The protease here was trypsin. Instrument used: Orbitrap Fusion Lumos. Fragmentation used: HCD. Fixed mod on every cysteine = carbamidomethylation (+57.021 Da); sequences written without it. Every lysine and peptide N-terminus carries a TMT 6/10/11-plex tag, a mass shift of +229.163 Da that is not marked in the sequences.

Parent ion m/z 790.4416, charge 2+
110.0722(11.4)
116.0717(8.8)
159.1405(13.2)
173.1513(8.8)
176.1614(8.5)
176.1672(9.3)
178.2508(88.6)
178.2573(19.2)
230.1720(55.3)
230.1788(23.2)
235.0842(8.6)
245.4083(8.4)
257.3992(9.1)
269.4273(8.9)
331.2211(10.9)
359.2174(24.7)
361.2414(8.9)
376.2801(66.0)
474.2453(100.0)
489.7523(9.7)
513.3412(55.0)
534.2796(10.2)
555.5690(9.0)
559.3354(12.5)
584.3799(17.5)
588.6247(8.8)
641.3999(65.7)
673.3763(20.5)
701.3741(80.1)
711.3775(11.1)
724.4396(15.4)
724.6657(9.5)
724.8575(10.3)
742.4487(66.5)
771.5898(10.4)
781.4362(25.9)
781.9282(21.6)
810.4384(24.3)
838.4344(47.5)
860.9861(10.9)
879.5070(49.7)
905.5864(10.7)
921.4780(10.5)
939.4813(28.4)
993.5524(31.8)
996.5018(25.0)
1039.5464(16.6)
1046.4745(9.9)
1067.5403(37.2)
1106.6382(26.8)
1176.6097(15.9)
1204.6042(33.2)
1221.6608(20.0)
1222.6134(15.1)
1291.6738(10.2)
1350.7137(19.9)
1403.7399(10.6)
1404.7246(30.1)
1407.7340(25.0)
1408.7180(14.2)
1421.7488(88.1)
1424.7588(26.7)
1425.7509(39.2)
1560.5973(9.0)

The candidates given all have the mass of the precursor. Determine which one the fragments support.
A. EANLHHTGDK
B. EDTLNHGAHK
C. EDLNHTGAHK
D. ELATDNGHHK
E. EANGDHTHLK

C: EDLNHTGAHK.

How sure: secure, 99%
Ions assigned: {"y1": 376.2801, "y2": 513.3412, "y3": 584.3799, "y4": 641.3999, "y5": 742.4487, "y6": 879.5070, "y7": 993.5524, "y8": 1106.6382, "y9": 1221.6608, "b1": 359.2174, "b2": 474.2453, "b4": 701.3741, "b5": 838.4344, "b6": 939.4813, "b7": 996.5018, "b8": 1067.5403, "b8++": 534.2796, "b9": 1204.6042, "y5-H2O": 724.4396, "b6-H2O": 921.4780, "b7-H2O++": 489.7523, "a1": 331.2211, "a3": 559.3354, "a4": 673.3763, "a5": 810.4384, "a8": 1039.5464, "a9": 1176.6097, "parent-H2O++": 781.4362, "parent-NH3++": 781.9282, "Imm-H": 110.0722, "tag ion": 230.1720}